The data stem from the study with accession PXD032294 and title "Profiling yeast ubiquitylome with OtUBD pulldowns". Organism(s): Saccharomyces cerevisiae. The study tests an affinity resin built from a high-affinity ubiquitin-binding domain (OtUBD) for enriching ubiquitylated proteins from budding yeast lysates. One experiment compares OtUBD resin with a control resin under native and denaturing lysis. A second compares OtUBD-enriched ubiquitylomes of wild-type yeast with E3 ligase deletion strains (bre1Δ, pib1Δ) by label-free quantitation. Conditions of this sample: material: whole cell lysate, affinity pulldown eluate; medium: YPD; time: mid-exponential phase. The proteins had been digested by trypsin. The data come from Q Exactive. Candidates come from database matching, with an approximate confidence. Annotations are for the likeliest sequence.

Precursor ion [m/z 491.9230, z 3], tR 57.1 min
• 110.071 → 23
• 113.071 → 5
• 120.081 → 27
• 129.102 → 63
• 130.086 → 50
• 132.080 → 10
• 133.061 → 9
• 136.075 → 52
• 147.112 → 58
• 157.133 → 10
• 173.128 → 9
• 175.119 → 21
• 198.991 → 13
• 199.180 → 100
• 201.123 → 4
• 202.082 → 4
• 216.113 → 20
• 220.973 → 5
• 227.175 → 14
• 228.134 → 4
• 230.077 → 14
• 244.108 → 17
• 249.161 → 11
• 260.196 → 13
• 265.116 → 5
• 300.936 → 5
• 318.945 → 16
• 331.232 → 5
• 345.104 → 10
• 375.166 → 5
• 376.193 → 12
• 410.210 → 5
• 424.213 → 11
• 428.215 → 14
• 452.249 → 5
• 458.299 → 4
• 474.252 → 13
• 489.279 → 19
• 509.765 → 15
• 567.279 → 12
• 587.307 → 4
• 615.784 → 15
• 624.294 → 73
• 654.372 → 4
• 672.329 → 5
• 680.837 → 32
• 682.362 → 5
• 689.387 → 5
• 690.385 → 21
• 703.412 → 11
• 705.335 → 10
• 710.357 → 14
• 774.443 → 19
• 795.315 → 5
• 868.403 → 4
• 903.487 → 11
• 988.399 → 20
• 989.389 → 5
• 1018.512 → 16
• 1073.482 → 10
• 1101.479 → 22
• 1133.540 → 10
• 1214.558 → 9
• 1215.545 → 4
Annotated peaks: 129.10 is y1-H2O, 130.09 is y1-NH3, 147.11 is y1, 199.18 is a2, 202.08 is ND-CO internal, 227.18 is b2, 228.13 is LN internal, 230.08 is ND internal, 260.20 is y2, 331.23 is y3, 345.10 is NDD internal, 452.25 is y8++, 509.77 is y9++, 567.28 is y10++, 615.78 is y11-NH3++, 624.29 is y11++, 672.33 is y12-NH3++, 680.84 is y12++, 703.41 is y6, 774.44 is y7, 903.49 is y8, 1018.51 is y9, 1133.54 is y10, 1214.56 is b11
Candidate: LLNDDEASREAIK (prob. 99%)
Molecular formula: C61H104N18O24
Monoisotopic mass: 1472.7471 Da
Error: +0.1 ppm
Intensity explained: 54%
Bond coverage: 10 of 12
Source protein: Pleiotropic ABC efflux transporter of multiple drugs (PDR5, P33302)
Measured neutral mass: 1472.747 Da
Residues the ladder does not order: S8-E10